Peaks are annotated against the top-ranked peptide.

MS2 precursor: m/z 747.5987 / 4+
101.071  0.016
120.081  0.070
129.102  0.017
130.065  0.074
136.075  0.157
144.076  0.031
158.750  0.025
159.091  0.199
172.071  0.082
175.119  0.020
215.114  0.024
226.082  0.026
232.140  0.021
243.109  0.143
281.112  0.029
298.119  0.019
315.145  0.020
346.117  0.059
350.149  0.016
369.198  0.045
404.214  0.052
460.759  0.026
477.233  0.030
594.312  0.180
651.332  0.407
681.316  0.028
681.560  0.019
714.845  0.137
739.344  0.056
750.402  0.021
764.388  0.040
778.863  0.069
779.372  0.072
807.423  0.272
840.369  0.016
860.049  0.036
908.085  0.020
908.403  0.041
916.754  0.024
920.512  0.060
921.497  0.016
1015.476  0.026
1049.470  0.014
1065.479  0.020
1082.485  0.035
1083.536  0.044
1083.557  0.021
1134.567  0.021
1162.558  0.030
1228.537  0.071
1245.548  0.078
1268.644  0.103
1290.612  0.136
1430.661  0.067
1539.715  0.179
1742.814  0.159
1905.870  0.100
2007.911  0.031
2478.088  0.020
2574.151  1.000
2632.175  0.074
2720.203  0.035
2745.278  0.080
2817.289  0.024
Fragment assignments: {"175.119": "y(1)", "232.140": "y(2)", "369.198": "y(3)", "594.312": "y(6)", "651.332": "y(7)", "750.402": "y(8)", "807.423": "y(9)", "404.214": "y(9)++", "920.512": "y(10)", "460.759": "y(10)++", "1083.557": "y(11)", "1268.644": "y(13)", "714.845": "y(14)++", "778.863": "y(15)++", "1742.814": "y(16)", "1905.870": "y(17)", "2632.175": "y(23)", "2745.278": "y(24)", "172.071": "b(2)", "243.109": "b(3)", "1082.485": "b(10)", "1245.548": "b(11)", "1539.715": "y(15)-NH3", "226.082": "b(3)-NH3", "1065.479": "b(10)-NH3", "1228.537": "b(11)-NH3", "144.076": "a(2)", "215.114": "a(3)", "315.145": "int WQ", "346.117": "int QC[Carbamidomethyl]G", "350.149": "int YW", "101.071": "Imm-Q", "136.075": "Imm-Y", "159.091": "Imm-W"}
Best match: NGALSTHNWTYWQC[Carbamidomethyl]GQYLGVGPGAHGR
Probability: 0.99
Modifications: carbamidomethylation on C14
From protein: Radical S-adenosyl methionine domain-containing protein 1, mitochondrial (RSAD1, Q9HA92)
Residues: 280-306
Observed mass: 2986.366 Da
Order not shown by the fragments: N1-G2, S5-T10, G15-Q16, P22-A24

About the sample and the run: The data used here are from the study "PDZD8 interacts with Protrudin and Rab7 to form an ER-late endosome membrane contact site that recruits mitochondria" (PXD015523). Sample: Homo sapiens. The sample: strain: HCT116; material: cells; treatment: DSP crosslinking; extract: immunoprecipitation, on-bead tryptic digest. Proteins were cut into peptides with trypsin. The mass spectrometer was Q Exactive Plus. Charge deconvolution was applied to those fragments whose charge was readable.